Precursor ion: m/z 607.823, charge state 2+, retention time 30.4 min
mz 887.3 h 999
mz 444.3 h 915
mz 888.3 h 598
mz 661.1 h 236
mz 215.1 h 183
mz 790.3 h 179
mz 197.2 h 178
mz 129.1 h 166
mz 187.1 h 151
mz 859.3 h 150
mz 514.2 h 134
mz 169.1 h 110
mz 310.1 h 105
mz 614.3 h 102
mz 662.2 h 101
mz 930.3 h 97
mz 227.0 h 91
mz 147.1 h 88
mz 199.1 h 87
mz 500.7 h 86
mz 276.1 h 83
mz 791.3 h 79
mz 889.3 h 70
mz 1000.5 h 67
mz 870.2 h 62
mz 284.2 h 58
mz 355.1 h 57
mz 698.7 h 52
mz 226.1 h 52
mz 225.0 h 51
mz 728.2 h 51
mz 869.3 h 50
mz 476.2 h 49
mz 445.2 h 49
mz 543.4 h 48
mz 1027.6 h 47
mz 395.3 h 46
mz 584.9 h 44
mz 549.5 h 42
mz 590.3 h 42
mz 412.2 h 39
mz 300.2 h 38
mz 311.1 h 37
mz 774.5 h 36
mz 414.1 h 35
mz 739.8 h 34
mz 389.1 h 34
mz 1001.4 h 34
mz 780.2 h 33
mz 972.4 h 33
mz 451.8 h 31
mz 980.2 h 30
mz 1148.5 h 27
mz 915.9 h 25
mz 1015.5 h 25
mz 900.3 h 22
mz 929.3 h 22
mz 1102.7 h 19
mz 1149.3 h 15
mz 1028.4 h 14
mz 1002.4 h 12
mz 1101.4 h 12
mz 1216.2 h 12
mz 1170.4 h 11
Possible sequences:
1) LTIPEGQAETR [very strong]
Modifications: none
Theoretical neutral mass: 1213.6303 Da
Bonds covered: 6 of 10
Measured neutral mass: 1213.631 Da
What each peak is: 887.3 y8; 444.3 y8 2+; 888.3 y8 13C; 661.1 y6; 215.1 b2; 790.3 y7; 197.2 b2-H2O; 187.1 a2; 310.1 b3-H2O; 662.2 y6 13C; 500.7 y9 2+; 276.1 y2; 791.3 y7 13C; 1000.5 y9; 870.2 y8-NH3; 869.3 y8-H2O; 476.2 y4; 300.2 a3; 1001.4 y9 13C

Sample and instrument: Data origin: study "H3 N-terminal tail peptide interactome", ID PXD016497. Biological source: Xenopus laevis. Sample conditions: material: egg extract; extract: biotinylated H3.3 N-terminal tail peptide pull-down, streptavidin beads. The proteins underwent trypsin digestion. Setup: Orbitrap Fusion, HCD. Expect fragment mass errors of up to 0.5 m/z.